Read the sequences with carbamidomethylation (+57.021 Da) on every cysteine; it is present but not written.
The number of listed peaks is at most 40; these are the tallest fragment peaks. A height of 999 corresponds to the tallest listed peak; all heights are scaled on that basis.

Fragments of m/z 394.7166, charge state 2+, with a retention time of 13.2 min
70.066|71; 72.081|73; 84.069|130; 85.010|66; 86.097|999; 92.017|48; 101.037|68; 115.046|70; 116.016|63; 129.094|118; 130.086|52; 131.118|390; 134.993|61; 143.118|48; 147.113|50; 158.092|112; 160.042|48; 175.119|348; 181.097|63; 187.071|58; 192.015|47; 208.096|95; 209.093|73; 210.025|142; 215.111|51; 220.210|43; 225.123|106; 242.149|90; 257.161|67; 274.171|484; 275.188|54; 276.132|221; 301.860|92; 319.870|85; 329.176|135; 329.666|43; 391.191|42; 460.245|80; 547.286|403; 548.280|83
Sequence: LQSGEVR 75% or none of these 25%
Peak labels: imm. V 72.081, imm. L/I 86.097, y1-NH3+ 158.092, y1+ 175.119, GE internal 187.071, b2-NH3+ 225.123, b2+ 242.149, y2-NH3+ 257.161, b3+ 329.176, y6-NH3++ 329.666, y4+ 460.245, y5+ 547.286

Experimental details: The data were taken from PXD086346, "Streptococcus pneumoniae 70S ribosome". Derived from Streptococcus pneumoniae TIGR4. Sample details: strain: TIGR4; material: purified 70S ribosome; genotype: wild type; extract: in-gel trypsin digest, three gel slices. Enzyme: trypsin. The measurements were made on Q Exactive HF.